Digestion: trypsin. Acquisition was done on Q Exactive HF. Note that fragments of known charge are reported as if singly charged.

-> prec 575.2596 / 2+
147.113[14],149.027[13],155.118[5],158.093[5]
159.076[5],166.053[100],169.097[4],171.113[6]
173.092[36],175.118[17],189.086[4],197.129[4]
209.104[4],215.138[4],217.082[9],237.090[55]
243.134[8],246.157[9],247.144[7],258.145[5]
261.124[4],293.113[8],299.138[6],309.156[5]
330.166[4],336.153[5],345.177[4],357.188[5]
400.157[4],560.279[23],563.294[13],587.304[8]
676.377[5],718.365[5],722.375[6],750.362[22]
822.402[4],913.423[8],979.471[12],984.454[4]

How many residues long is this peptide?
It has 9 residues.

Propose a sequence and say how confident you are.
KSEIEYYAM(+15.99) (near certain)

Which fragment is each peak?
y1 = 166.05, y2-CH4SO = 173.09, int. SE-CO = 189.09, int. EI-CO = 215.14, int. SE = 217.08, y2 = 237.09, int. EI = 243.13, int. EY = 293.11, int. SEI = 330.17, y3-CH4SO = 336.15, b3 = 345.18, y3 = 400.16, b5 = 587.30, a6 = 722.38, b6 = 750.36, b7 = 913.42, b8 = 984.45

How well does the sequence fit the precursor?
The calculated m/z is 575.2603, so the error is -1.2 ppm.

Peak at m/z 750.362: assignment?
m/z 750.362 is b6: the first 6 residues (KSEIEY), charge 1+.